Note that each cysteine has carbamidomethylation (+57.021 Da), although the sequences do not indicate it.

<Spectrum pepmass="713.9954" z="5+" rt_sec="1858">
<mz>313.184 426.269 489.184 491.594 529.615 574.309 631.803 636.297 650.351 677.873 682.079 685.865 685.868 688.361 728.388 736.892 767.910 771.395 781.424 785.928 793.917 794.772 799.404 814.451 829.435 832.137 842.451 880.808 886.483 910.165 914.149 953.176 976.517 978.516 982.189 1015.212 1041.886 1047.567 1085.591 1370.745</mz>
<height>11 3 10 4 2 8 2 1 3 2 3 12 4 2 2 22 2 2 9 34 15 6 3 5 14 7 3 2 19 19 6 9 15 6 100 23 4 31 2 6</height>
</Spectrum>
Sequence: IAQIPVSEAYLGRVINALANPIDGRGKISASESR, 90%
Mods: none | Elemental formula: C155H261N47O49 | Theoretical neutral mass: 3564.9376 Da | Precursor mass error: +0.8 ppm | Matched intensity: 69% | Source protein: ATP synthase subunit alpha, chloroplastic (atpA, P56757) | Organism: Arabidopsis thaliana
Ion assignments:
ion	m/z
b_3	313.184
b_4	426.269
y_14^3+	491.594
y_15^3+	529.615
y_11^2+	574.309
y_6	636.297
y_13^2+	688.361
y_14-NH3^2+	728.388
y_14^2+	736.892
y_15^2+	793.917
y_16^2+	829.435
y_24^3+	832.137
y_25^3+	886.483
y_26^3+	910.165
y_27^3+	953.176
y_19^2+	978.516
y_28^3+	982.189
y_29^3+	1015.212
y_30^3+	1047.567

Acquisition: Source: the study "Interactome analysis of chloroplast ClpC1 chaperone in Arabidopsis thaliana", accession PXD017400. Sample from Arabidopsis thaliana. The sample: material: rosette leaf, StrepTactin affinity eluate. Cleavage enzyme: trypsin. The mass spectrometer was Q Exactive.